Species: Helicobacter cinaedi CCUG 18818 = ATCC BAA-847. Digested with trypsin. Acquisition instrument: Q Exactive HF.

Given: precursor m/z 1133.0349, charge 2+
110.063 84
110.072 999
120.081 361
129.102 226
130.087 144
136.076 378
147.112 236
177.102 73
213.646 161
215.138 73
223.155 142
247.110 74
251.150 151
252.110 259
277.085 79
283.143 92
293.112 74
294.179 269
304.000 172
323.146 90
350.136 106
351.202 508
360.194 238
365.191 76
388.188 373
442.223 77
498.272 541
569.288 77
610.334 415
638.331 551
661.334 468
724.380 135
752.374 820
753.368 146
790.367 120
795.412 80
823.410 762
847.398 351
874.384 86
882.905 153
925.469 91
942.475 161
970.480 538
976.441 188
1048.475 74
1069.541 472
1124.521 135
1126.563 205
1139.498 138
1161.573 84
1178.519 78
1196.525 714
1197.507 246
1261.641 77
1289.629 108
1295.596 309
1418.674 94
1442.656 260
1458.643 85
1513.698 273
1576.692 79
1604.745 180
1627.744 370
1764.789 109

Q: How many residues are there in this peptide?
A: Its length is 19 residues.

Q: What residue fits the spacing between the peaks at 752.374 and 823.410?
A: The residue matching the gap of 71.036 is alanine (A), residue mass 71.037.

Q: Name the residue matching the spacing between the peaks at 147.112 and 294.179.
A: It works out to 147.067, which fits phenylalanine (F) (residue mass 147.068).

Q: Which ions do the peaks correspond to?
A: 110.072: Imm-H, 120.081: Imm-F, 129.102: y1-H2O, 130.087: y1-NH3, 136.076: Imm-Y, 147.112: y1, 223.155: internal LH-CO, 247.110: a2, 251.150: internal LH, 252.110: internal HN, 293.112: internal YE, 294.179: y2, 323.146: internal HNA, 350.136: internal GYE, 351.202: y3, 360.194: a3, 365.191: internal LHN, 388.188: b3, 498.272: y4, 610.334: a5, 638.331: b5, 661.334: y5, 724.380: a6, 752.374: b6, 790.367: y6, 795.412: a7, 823.410: b7, 847.398: y7, 874.384: y15-NH3²⁺, 882.905: y15²⁺, 970.480: b8, 976.441: y8, 1069.541: b9, 1124.521: prec-NH3²⁺, 1126.563: b10, 1139.498: y9, 1178.519: y10-H2O, 1196.525: y10, 1261.641: a11, 1289.629: b11, 1295.596: y11, 1418.674: b12, 1442.656: y12, 1513.698: y13, 1604.745: b14, 1627.744: y14, 1764.789: y15

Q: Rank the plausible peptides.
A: [Gln->pyro-Glu]-QYILHNAFVGYEGEYFGFK
Probability: 99%
Next best: none

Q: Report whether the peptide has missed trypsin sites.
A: Zero missed sites.

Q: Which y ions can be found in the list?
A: y1, y2, y3, y4, y5, y6, y7, y8, y9, y10, y11, y12, y13, y14 and y15.

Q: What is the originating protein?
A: Outer membrane protein (hofD, A0AAI8MME2), residues 114 to 132.